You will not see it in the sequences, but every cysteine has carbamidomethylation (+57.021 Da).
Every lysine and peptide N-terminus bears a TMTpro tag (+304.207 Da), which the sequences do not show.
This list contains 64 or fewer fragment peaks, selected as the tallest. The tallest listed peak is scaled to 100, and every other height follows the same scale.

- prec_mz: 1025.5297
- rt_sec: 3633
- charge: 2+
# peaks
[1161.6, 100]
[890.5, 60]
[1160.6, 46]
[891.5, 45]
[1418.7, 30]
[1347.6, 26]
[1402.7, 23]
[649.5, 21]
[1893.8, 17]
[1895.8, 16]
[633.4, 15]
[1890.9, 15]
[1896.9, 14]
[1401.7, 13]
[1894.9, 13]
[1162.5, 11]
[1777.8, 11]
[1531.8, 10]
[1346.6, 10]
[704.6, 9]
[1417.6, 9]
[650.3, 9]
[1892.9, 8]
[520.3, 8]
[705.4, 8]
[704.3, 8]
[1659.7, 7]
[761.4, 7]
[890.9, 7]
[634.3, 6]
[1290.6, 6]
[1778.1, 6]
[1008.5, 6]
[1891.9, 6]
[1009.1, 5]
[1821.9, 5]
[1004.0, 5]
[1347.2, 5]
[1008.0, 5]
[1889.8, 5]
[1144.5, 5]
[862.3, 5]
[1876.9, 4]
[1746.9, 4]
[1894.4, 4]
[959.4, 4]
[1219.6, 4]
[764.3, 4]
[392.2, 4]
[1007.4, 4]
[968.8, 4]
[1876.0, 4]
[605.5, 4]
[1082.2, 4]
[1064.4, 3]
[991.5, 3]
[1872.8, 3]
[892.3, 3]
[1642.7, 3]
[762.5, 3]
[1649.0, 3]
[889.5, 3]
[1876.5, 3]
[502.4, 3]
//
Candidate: SQIAGEPGNQDFVEVR
How sure: confident, 99%
Mods: only the fixed ones
Elemental formula: C82[13C]7H141N23[15N]2O30
Precursor error: -0.2 ppm
Backbone bonds with an ion: 9 of 15
Neutral mass: 2049.045 Da
Residues the ladder does not order: P7-Q10, F12-V15
Ions assigned: y5 (649.5) | y6 (764.3) | y10 (1160.6) | y12 (1346.6) | y13 (1417.6) | b1 (392.2) | b2 (520.3) | b3 (633.4) | b4 (704.6) | b5 (761.4) | b6 (890.5) | b11 (1401.7) | b15 (1876.0) | b12-NH3 (1531.8) | a3 (605.5) | a7 (959.4) | b3 M+1 (634.3) | y5 M+1 (650.3) | b5 M+1 (762.5)

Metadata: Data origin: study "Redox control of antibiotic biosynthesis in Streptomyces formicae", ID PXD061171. Sample species: Streptomyces formicae. Sample conditions: material: whole-cell biomass; medium: SFM agar; time: 5 days growth. Digestion enzyme: trypsin. Which instrument and fragmentation? Orbitrap Eclipse and CID. Fragment m/z values are accurate only to about 0.5.